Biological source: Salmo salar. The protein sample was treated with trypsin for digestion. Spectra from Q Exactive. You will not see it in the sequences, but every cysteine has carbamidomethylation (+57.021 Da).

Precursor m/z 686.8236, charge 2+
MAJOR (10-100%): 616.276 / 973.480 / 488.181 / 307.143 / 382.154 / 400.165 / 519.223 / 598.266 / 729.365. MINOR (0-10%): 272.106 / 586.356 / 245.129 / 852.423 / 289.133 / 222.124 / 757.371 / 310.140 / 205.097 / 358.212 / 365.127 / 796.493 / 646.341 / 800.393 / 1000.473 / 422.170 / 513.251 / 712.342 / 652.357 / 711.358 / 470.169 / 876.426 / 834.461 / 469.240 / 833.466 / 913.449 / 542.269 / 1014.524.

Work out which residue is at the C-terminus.
Lysine, symbol K.

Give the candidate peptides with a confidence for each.
CKQ(-17.03)PFLPPDCK
Assignment confidence: fairly high, 90%

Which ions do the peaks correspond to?
y(5) 616.276 | y(8) 973.480 | y(2) 307.143 | b(3)-H2O 382.154 | b(3) 400.165 | y(4) 519.223 | y(5)-H2O 598.266 | y(6) 729.365 | b(2)-NH3 272.106 | internal PF 245.129 | b(2) 289.133 | b(6) 757.371 | internal PPD 310.140 | internal PFL 358.212 | y(3) 422.170 | internal PPDC 470.169 | y(7) 876.426

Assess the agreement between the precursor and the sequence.
Expected m/z 686.8230; deviation +0.8 ppm.